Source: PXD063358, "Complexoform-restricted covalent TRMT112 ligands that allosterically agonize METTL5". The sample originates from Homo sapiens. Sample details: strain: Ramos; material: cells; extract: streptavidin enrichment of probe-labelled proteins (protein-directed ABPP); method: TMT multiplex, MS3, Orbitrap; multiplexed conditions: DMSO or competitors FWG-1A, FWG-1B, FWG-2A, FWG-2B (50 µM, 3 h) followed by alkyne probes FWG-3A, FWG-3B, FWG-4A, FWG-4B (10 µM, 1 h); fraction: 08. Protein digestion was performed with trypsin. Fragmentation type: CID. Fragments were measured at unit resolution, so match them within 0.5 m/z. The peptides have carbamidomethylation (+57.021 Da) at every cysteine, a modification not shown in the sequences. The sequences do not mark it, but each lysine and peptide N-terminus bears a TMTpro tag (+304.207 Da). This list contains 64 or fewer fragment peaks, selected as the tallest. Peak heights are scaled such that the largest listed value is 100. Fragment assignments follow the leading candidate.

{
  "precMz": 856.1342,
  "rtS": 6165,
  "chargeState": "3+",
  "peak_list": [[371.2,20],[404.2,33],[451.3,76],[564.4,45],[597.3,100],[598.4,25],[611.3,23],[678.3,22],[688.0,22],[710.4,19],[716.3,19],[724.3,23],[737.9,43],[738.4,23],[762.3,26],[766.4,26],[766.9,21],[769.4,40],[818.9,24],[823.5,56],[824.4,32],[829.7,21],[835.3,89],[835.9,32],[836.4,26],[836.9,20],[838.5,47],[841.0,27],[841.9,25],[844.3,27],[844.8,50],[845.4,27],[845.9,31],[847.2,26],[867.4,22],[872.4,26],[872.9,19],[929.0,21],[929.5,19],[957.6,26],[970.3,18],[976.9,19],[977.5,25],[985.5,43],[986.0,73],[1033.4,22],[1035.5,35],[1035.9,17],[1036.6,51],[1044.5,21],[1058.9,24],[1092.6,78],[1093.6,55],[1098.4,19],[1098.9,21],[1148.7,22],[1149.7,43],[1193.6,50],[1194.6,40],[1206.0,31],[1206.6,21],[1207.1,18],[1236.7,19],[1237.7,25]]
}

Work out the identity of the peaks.
mz,ion
371.2,y3 +VPR
597.3,y5 +PE
710.4,y6 +I
823.5,y7 +L
1035.5,y9 +PD
1092.6,y10 +G
1193.6,y11 +T
1036.6,b6
1149.7,b7 +L
1236.7,b8 +S
737.9,b10++ +HT
929.0,b14++
986.0,b15++ +I
1098.9,b17++ +PE
766.4,b11++ or y14++
872.4,b13++ or b5-NH3
598.4,y5 isotope
824.4,y7 isotope
1093.6,y10 isotope
1194.6,y11 isotope

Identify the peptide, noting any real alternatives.
* QLTQNFLSHTGPDLIPEVPR 99%

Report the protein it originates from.
G protein-coupled receptor kinase 6 (GRK6, P43250), residues 104 to 123.